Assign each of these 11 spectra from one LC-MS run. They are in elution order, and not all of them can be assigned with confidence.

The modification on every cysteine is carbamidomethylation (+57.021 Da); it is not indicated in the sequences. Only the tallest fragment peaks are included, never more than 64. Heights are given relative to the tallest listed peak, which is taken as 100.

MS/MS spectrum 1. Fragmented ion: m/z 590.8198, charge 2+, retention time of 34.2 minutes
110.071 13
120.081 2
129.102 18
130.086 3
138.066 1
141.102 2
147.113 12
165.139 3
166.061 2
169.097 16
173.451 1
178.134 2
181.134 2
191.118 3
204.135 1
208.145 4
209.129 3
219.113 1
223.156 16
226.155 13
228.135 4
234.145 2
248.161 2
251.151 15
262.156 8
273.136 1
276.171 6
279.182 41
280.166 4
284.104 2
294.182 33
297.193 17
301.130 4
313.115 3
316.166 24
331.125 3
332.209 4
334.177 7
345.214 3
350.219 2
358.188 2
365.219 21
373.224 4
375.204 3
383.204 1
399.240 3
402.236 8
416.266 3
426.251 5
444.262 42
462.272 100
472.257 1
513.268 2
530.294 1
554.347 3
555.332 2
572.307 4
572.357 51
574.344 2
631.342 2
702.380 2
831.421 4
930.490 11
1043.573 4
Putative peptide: HLVEATQGPTK
ID confidence: 99%
Also possible: none
Precursor mass error: +0.2 ppm
Peak assignments:
  147.113 y(1)
  248.161 y(2)
  345.214 y(3)
  402.236 y(4)
  530.294 y(5)
  631.342 y(6)
  702.380 y(7)
  831.421 y(8)
  930.490 y(9)
  1043.573 y(10)
  251.151 b(2)
  350.219 b(3)
  129.102 y(1)-H2O
  130.086 y(1)-NH3
  513.268 y(5)-NH3
  332.209 b(3)-H2O
  223.156 a(2)
  110.071 immonium H

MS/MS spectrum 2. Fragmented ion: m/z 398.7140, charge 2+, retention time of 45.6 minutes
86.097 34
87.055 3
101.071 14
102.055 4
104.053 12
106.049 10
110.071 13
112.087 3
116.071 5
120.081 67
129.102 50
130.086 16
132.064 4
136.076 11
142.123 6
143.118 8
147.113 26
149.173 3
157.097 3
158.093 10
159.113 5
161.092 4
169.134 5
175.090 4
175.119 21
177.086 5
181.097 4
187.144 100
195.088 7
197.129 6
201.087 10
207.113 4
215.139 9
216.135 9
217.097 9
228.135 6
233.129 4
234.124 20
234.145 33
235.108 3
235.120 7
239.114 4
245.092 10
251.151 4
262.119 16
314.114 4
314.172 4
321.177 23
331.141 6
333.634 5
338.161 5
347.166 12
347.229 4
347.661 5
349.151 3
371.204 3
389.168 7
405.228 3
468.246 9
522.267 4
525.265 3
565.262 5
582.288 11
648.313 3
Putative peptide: TLNFSSK
ID confidence: 99%
Also possible: none
Precursor mass error: +1.0 ppm
Peak assignments:
  147.113 y(1)
  234.145 y(2)
  321.177 y(3)
  468.246 y(4)
  582.288 y(5)
  215.139 b(2)
  129.102 y(1)-H2O
  130.086 y(1)-NH3
  216.135 y(2)-H2O
  565.262 y(5)-NH3
  197.129 b(2)-H2O
  187.144 a(2)
  207.113 internal FS-CO
  217.097 internal FS-H2O
  228.135 internal LN
  234.124 internal NF-CO
  235.108 internal FS
  262.119 internal NF
  331.141 internal NFS-H2O
  349.151 internal NFS
  86.097 immonium L/I
  87.055 immonium N
  120.081 immonium F

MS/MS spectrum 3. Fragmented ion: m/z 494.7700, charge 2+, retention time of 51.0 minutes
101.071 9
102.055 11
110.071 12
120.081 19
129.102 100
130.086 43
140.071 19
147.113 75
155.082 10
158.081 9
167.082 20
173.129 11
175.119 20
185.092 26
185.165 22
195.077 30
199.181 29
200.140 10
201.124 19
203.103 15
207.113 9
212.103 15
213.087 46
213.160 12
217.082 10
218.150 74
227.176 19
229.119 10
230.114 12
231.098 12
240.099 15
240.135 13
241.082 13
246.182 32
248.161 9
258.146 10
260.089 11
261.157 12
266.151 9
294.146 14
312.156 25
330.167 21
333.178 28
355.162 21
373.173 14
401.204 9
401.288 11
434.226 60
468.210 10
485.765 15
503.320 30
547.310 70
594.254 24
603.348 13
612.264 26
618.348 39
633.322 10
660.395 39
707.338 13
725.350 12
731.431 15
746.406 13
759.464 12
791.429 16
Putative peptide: QELDGSIVK
ID confidence: 99%
Also possible: none
Precursor mass error: +1.8 ppm
Peak assignments:
  147.113 y(1)
  246.182 y(2)
  503.320 y(5)
  618.348 y(6)
  731.431 y(7)
  129.102 y(1)-H2O
  130.086 y(1)-NH3
  240.099 b(2)-H2O
  241.082 b(2)-NH3
  468.210 b(4)-H2O
  612.264 b(6)-H2O
  725.350 b(7)-H2O
  101.071 a(1)
  230.114 a(2)
  485.765 parent-H2O^2
  240.135 internal GSI-H2O
  258.146 internal GSI
  260.089 internal DGS
  373.173 internal LDGS
  102.055 immonium E

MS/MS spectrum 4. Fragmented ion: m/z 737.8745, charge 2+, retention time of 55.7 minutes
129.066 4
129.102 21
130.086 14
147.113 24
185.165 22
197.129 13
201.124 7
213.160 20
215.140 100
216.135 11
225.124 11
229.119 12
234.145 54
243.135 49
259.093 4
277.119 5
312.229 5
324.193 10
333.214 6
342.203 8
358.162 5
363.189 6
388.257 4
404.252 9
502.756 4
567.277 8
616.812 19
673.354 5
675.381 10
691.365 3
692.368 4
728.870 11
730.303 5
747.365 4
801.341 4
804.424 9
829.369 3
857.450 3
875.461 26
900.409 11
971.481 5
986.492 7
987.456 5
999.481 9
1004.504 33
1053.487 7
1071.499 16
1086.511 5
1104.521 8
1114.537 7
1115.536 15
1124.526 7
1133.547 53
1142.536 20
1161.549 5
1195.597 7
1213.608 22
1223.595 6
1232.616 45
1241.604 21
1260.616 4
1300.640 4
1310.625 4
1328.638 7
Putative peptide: EIVEEAERDAVSK
ID confidence: 99%
Also possible: none
Precursor mass error: +2.3 ppm
Peak assignments:
  147.113 y(1)
  234.145 y(2)
  333.214 y(3)
  404.252 y(4)
  675.381 y(6)
  804.424 y(7)
  875.461 y(8)
  1004.504 y(9)
  502.756 y(9)^2
  1133.547 y(10)
  567.277 y(10)^2
  1232.616 y(11)
  616.812 y(11)^2
  673.354 y(12)^2
  243.135 b(2)
  342.203 b(3)
  1071.499 b(9)
  1142.536 b(10)
  1241.604 b(11)
  1328.638 b(12)
  129.102 y(1)-H2O
  130.086 y(1)-NH3
  216.135 y(2)-H2O
  857.450 y(8)-H2O
  986.492 y(9)-H2O
  1115.536 y(10)-H2O
  225.124 b(2)-H2O
  324.193 b(3)-H2O
  1053.487 b(9)-H2O
  1124.526 b(10)-H2O
  1223.595 b(11)-H2O
  1310.625 b(12)-H2O
  215.140 a(2)
  1114.537 a(10)
  1213.608 a(11)
  1300.640 a(12)
  728.870 parent-H2O^2
  185.165 internal IV-CO
  201.124 internal VE-CO
  213.160 internal IV
  229.119 internal VE
  259.093 internal EE
  358.162 internal VEE

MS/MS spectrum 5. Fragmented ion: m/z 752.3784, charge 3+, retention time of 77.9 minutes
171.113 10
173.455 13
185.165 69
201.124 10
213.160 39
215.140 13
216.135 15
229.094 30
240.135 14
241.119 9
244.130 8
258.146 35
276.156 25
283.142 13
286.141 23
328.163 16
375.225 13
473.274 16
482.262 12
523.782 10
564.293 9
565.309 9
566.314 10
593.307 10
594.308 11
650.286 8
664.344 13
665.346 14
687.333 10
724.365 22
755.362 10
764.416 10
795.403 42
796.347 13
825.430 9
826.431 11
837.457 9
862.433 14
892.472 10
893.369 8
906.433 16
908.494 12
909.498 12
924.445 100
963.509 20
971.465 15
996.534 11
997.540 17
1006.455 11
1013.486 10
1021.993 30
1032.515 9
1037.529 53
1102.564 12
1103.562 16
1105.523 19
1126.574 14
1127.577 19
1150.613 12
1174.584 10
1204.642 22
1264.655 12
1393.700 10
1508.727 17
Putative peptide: VLTSMSKDENLIEAYREEK
ID confidence: 99%
Also possible: none
Precursor mass error: -0.8 ppm
Peak assignments:
  276.156 y(2)
  724.365 y(5)
  795.403 y(6)
  924.445 y(7)
  1037.529 y(8)
  1150.613 y(9)
  1264.655 y(10)
  1393.700 y(11)
  1508.727 y(12)
  971.465 y(16)^2
  1021.993 y(17)^2
  213.160 b(2)
  862.433 b(8)
  1105.523 b(10)
  258.146 y(2)-H2O
  906.433 y(7)-H2O
  1013.486 y(17)-NH3^2
  185.165 a(2)
  215.140 internal LT
  216.135 internal SK
  244.130 internal KD

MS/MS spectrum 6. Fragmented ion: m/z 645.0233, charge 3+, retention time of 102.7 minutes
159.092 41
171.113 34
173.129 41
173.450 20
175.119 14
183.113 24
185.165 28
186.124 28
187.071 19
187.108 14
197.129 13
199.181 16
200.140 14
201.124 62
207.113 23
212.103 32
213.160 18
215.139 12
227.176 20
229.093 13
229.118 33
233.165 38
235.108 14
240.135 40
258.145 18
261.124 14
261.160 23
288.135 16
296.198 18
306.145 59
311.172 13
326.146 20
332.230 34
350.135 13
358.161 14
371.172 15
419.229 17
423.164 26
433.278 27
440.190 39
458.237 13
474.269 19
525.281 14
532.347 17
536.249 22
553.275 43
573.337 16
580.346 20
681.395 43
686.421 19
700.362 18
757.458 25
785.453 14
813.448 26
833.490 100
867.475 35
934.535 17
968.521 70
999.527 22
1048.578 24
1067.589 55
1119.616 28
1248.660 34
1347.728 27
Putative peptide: LSLPNNNIVTWTFTGKK
ID confidence: 99%
Also possible: none
Precursor mass error: +0.6 ppm
Peak assignments:
  332.230 y(3)
  433.278 y(4)
  580.346 y(5)
  681.395 y(6)
  867.475 y(7)
  968.521 y(8)
  1067.589 y(9)
  201.124 b(2)
  183.113 b(2)-H2O
  296.198 b(3)-H2O
  1048.578 b(10)-H2O
  173.129 a(2)
  288.135 internal FTG-H2O
  306.145 internal FTG
  326.146 internal PNN
  440.190 internal PNNN
  536.249 internal TWTF
  553.275 internal PNNNI
  159.092 immonium W

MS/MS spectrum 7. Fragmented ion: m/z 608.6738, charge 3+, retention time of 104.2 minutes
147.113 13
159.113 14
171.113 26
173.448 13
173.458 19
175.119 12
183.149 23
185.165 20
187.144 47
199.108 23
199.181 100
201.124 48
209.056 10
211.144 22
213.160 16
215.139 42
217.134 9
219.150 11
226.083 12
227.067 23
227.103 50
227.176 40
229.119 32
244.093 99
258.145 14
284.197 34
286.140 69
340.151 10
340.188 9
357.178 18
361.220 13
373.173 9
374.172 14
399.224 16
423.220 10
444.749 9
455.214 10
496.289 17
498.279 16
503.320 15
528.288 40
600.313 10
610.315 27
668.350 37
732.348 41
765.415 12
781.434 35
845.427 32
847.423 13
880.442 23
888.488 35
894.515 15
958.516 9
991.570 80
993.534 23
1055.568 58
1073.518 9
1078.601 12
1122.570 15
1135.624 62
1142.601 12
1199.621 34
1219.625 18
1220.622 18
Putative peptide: ILGIDIGSPLLSM[Oxidation]HSVR
ID confidence: 99%
Also possible: none
Precursor mass error: +1.1 ppm
Peak assignments:
  175.119 y(1)
  361.220 y(3)
  498.279 y(4)
  732.348 y(6)
  845.427 y(7)
  423.220 y(7)^2
  958.516 y(8)
  1055.568 y(9)
  528.288 y(9)^2
  1142.601 y(10)
  1199.621 y(11)
  600.313 y(11)^2
  227.176 b(2)
  284.197 b(3)
  668.350 y(6)-CH4SO
  781.434 y(7)-CH4SO
  894.515 y(8)-CH4SO
  991.570 y(9)-CH4SO
  496.289 y(9)-CH4SO^2
  1078.601 y(10)-CH4SO
  1135.624 y(11)-CH4SO
  199.181 a(2)
  258.145 internal IGS
  286.140 internal GID
  373.173 internal DIGS
  399.224 internal LGID

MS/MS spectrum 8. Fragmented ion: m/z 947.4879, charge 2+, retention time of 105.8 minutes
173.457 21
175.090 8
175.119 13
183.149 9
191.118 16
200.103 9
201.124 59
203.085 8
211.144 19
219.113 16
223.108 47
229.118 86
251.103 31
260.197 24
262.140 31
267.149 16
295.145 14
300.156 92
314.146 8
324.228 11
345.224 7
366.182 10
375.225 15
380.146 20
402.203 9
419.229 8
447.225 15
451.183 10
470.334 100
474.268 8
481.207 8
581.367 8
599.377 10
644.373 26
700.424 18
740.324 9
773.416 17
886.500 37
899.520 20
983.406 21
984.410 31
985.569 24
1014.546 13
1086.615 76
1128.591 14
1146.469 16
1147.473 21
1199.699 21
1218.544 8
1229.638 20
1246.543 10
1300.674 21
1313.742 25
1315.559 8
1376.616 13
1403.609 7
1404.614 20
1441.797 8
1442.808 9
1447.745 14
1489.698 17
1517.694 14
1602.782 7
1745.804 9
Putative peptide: DIAFFATNDAQTEPLLK
ID confidence: 70%
Also possible: DIAFFATNDAQTEPLIK - 25%
I/L variants: identical fragment masses.
Peak assignments (first sequence):
  260.197 y(2)
  470.334 y(4)
  599.377 y(5)
  700.424 y(6)
  899.520 y(8)
  1014.546 y(9)
  1128.591 y(10)
  1229.638 y(11)
  1300.674 y(12)
  1447.745 y(13)
  229.118 b(2)
  300.156 b(3)
  447.225 b(4)
  581.367 y(5)-H2O
  201.124 a(2)
  419.229 a(4)
  324.228 internal PLL
  366.182 internal AFF

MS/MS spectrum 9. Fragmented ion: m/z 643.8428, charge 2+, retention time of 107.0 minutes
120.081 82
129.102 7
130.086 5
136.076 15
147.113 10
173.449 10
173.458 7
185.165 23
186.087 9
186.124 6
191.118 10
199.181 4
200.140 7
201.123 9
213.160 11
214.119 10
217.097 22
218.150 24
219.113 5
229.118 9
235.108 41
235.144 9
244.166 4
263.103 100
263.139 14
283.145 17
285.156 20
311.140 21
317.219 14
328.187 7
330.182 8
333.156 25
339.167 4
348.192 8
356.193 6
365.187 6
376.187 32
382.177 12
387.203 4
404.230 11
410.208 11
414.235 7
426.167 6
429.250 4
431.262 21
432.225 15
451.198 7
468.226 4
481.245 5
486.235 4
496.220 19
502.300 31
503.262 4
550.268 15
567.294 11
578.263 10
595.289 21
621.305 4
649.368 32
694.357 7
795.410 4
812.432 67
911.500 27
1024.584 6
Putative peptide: FDIVYFANVAK
ID confidence: 99%
Also possible: none
Precursor mass error: +0.3 ppm
Peak assignments:
  147.113 y(1)
  218.150 y(2)
  317.219 y(3)
  431.262 y(4)
  502.300 y(5)
  649.368 y(6)
  812.432 y(7)
  911.500 y(8)
  1024.584 y(9)
  263.103 b(2)
  376.187 b(3)
  129.102 y(1)-H2O
  130.086 y(1)-NH3
  200.140 y(2)-H2O
  201.123 y(2)-NH3
  414.235 y(4)-NH3
  795.410 y(7)-NH3
  235.108 a(2)
  348.192 a(3)
  185.165 internal IV-CO
  186.087 internal AN
  186.124 internal NV-CO
  191.118 internal FA-CO
  213.160 internal IV
  214.119 internal NV
  219.113 internal FA
  229.118 internal DI
  235.144 internal VY-CO
  263.139 internal VY
  283.145 internal YF-CO
  285.156 internal ANV
  311.140 internal YF
  328.187 internal DIV
  333.156 internal FAN
  356.193 internal ANVA
  382.177 internal YFA
  410.208 internal VYF
  432.225 internal FANV
  481.245 internal VYFA
  496.220 internal YFAN
  120.081 immonium F
  136.076 immonium Y

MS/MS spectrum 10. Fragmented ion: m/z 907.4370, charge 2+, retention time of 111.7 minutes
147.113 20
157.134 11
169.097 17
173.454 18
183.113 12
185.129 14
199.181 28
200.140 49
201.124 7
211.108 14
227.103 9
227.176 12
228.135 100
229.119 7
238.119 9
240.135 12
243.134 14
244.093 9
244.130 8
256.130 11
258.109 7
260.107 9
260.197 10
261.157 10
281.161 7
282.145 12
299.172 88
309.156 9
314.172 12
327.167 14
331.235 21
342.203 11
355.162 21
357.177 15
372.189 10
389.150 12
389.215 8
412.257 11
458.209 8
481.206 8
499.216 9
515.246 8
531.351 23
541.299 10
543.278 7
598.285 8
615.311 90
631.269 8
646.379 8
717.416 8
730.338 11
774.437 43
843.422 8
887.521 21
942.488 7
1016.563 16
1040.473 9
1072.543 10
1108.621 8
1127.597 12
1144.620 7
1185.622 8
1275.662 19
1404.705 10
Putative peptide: GDPASAMLEVLDPEQNK
ID confidence: 99%
Also possible: none
Precursor mass error: +1.7 ppm
Peak assignments:
  147.113 y(1)
  261.157 y(2)
  389.215 y(3)
  615.311 y(5)
  730.338 y(6)
  843.422 y(7)
  942.488 y(8)
  499.216 b(6)
  244.130 y(2)-NH3
  372.189 y(3)-NH3
  598.285 y(5)-NH3
  481.206 b(6)-H2O

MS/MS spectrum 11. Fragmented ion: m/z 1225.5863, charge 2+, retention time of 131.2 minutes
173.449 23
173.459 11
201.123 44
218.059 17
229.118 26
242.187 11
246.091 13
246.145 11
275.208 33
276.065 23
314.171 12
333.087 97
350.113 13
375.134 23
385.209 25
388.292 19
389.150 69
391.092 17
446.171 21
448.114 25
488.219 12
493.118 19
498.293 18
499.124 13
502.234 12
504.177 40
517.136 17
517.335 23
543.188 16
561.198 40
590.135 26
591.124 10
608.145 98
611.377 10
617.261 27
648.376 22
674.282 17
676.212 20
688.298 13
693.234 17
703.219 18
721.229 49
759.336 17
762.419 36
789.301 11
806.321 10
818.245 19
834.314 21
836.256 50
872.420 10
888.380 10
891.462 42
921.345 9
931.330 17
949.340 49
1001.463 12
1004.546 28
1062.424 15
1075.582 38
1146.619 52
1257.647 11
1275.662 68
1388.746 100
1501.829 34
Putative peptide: DICGDCDLIIEAAIENMEIKK
ID confidence: 99%
Also possible: none
Precursor mass error: +1.7 ppm
Peak assignments:
  275.208 y(2)
  388.292 y(3)
  517.335 y(4)
  648.376 y(5)
  762.419 y(6)
  891.462 y(7)
  1004.546 y(8)
  1075.582 y(9)
  1146.619 y(10)
  1275.662 y(11)
  1388.746 y(12)
  1501.829 y(13)
  229.118 b(2)
  389.150 b(3)
  446.171 b(4)
  561.198 b(5)
  721.229 b(6)
  836.256 b(7)
  949.340 b(8)
  1062.424 b(9)
  1257.647 y(11)-H2O
  543.188 b(5)-H2O
  703.219 b(6)-H2O
  818.245 b(7)-H2O
  931.330 b(8)-H2O
  201.123 a(2)
  693.234 a(6)
  921.345 a(8)
  218.059 internal CG
  242.187 internal IK
  246.091 internal NM
  276.065 internal DC
  314.171 internal IEA
  333.087 internal CGD
  375.134 internal ENM
  385.209 internal IEAA
  391.092 internal DCD
  448.114 internal GDCD
  488.219 internal IENM
  493.118 internal CGDC
  502.234 internal CDLI
  504.177 internal DCDL

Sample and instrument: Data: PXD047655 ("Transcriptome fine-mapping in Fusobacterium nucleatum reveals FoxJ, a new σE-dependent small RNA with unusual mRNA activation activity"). This sample is of Fusobacterium nucleatum subsp. nucleatum ATCC 23726 origin. The proteins were cleaved with trypsin. Instrument: Orbitrap Fusion, HCD.